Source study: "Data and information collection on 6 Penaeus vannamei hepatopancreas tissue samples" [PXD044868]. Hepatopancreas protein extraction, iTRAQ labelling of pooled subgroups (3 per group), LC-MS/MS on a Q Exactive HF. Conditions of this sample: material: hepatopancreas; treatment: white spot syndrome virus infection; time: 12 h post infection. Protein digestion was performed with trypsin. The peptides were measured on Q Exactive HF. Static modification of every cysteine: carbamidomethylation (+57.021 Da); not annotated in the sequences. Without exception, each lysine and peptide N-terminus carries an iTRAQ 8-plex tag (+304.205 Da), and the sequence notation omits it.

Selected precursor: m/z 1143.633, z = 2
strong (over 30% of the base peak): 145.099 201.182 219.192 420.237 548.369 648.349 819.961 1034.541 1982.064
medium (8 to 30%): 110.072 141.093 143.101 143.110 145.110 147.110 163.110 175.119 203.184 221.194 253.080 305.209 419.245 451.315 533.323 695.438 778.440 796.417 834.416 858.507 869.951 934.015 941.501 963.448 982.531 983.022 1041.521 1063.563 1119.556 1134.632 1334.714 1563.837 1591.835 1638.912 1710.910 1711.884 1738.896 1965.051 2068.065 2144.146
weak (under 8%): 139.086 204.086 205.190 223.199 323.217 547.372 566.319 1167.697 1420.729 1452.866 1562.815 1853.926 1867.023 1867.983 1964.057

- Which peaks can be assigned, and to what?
  y1	451.32
y2	548.37
y3	695.44
y4	858.51
y7	1167.70
y9	1452.87
y11	1638.91
y11++	819.96
y13	1867.02
y13++	934.02
b1	420.24
b2	533.32
b3	648.35
b5	834.42
b6	963.45
b7	1119.56
b11	1591.84
b11++	796.42
b12	1738.90
b12++	869.95
a11	1563.84
prec-H2O++	1134.63

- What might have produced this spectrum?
  DIDGEERPVLYFPK (prob. 0.99)

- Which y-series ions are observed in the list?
  y1, y2, y3, y4, y7, y9, y11 and y13.